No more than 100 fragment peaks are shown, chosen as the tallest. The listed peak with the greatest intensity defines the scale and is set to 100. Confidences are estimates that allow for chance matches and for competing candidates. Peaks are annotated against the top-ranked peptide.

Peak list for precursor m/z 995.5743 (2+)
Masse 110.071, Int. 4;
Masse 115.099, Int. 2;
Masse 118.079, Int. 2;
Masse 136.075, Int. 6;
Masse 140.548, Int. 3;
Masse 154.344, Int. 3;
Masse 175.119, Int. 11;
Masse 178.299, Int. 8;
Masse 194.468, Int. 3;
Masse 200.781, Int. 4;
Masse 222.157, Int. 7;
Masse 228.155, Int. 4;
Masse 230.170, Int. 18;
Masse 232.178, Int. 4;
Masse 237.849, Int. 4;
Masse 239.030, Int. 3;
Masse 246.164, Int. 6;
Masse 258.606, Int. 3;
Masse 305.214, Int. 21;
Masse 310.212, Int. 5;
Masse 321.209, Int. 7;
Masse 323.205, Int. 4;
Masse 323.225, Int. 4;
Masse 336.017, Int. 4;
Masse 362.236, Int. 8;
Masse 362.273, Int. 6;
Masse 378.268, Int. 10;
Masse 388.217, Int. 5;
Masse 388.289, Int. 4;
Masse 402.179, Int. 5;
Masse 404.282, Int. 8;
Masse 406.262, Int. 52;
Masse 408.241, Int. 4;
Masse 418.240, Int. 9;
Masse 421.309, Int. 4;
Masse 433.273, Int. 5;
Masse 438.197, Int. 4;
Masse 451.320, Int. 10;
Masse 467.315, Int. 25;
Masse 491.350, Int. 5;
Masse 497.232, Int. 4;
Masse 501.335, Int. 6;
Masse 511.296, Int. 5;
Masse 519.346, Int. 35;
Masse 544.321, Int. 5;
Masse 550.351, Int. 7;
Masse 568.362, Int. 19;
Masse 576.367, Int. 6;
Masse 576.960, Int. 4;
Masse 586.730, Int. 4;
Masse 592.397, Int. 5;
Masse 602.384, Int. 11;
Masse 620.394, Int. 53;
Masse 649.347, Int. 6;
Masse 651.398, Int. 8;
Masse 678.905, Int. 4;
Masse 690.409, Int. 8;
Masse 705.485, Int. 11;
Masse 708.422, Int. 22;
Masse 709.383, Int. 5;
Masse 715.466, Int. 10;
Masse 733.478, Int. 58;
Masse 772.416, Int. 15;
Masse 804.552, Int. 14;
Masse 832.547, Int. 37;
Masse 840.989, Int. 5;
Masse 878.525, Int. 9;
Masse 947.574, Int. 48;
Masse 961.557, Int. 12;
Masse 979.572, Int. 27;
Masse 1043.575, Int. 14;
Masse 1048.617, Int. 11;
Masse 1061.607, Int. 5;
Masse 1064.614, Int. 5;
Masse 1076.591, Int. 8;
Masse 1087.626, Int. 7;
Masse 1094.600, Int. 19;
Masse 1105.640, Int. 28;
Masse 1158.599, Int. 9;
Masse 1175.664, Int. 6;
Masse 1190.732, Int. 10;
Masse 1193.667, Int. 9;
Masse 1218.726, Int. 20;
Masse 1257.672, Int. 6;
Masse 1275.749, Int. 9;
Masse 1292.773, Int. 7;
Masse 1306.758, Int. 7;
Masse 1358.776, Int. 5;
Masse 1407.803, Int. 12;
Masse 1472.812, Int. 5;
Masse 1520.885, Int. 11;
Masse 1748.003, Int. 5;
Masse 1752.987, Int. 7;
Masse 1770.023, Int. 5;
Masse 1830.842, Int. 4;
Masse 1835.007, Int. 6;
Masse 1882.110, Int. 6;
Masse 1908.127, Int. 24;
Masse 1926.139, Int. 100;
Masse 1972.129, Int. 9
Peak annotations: 451.32 [y1 +K[TMTpro]] | 772.42 [y4 +GM[Dioxidation]T] | 1043.58 [y7 +TGI] | 1158.60 [y8 +D] | 1257.67 [y9 +V] | 406.26 [b1 +[TMTpro]-T] | 519.35 [b2 +L] | 620.39 [b3 +T] | 733.48 [b4 +L] | 832.55 [b5 +V] | 947.57 [b6 +D] | 1048.62 [b7 +T] | 1105.64 [b8 +G] | 1218.73 [b9 +I] | 1275.75 [b10 +G] | 501.34 [b2-H2O] | 602.38 [b3-H2O] | 715.47 [b4-H2O] | 1087.63 [b8-H2O] | 378.27 [a1] | 491.35 [a2] | 592.40 [a3] | 705.49 [a4] | 804.55 [a5] | 1190.73 [a9] | 305.21 [whole tag]
What it could be:
  [TMTpro]-TLTLVDTGIGM[Dioxidation]TK[TMTpro] (leaning, 65%)
  [TMTpro]-TLTIVDTGIGM[Dioxidation]TK[TMTpro] (doubtful, 25%)
Measured neutral mass: 1989.134 Da

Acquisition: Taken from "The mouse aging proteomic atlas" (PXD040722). Sample origin: Mus musculus. Sample conditions: strain: C57BL/6J; genotype: wild type; mixed in run: ages 6, 15, 24 and 30 months. Peptides were generated by digestion with trypsin. MS/MS acquired on Orbitrap Fusion Lumos.